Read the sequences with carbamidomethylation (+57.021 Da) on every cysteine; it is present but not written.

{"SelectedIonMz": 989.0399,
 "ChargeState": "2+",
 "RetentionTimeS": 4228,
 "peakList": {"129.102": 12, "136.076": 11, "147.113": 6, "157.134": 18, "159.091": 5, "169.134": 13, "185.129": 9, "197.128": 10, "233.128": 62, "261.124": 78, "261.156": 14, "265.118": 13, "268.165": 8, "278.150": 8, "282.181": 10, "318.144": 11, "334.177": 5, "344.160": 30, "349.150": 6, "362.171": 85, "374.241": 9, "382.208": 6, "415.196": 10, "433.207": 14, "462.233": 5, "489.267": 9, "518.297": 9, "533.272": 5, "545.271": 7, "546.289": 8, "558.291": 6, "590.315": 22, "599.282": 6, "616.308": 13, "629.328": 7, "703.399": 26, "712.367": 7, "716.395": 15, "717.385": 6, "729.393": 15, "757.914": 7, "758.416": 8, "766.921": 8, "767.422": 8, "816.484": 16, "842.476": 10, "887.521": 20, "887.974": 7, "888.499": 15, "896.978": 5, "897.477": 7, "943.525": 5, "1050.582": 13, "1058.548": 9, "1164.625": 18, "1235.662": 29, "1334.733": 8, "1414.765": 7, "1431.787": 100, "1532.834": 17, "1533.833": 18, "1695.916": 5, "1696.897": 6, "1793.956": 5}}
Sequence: ALPYTPVANYAIITDLNK (confidence 0.99)
Mods: none | Molecular formula: C92H145N21O27 | Theoretical neutral mass: 1976.0619 Da | Explained intensity: 85%
Labelled peaks: [(1431.79, "y13"), (362.17, "internal PYT"), (261.12, "internal PY"), (233.13, "internal PY-CO"), (344.16, "internal PYT-H2O"), (1235.66, "y11"), (703.40, "y6"), (590.32, "y5"), (887.52, "y8"), (157.13, "a2"), (1164.63, "y10"), (1533.83, "y14 M+1"), (1532.83, "y14"), (816.48, "y7"), (716.40, "y13 2+"), (261.16, "y2"), (169.13, "internal PV-CO"), (1050.58, "y9"), (616.31, "internal PVANYA"), (265.12, "internal YT"), (129.10, "y1-H2O"), (136.08, "Imm-Y"), (282.18, "b3"), (197.13, "internal PV"), (518.30, "a5"), (374.24, "y3"), (185.13, "b2"), (489.27, "y4"), (546.29, "b5"), (767.42, "y14 2+ M+1"), (268.17, "internal PVA"), (758.42, "y14-H2O 2+ M+1"), (1334.73, "y12"), (766.92, "y14 2+"), (545.27, "internal PVANY"), (757.91, "y14-H2O 2+"), (887.97, "y16-H2O 2+"), (897.48, "y16 2+ M+1"), (1414.77, "y13-NH3"), (629.33, "internal PYTPVA"), (147.11, "y1"), (382.21, "internal PVAN"), (558.29, "internal PYTPV"), (349.15, "internal ANY"), (896.98, "y16 2+"), (462.23, "internal NYAI")]

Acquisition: The sample: organism: Metallosphaera javensis and Candidatus Micrarchaeota ARM-1; material: whole cells; treatment: co-culture with symbiont ARM-1. The proteins underwent trypsin digestion. Instrument = Orbitrap Exploris 480; fragmentation = HCD.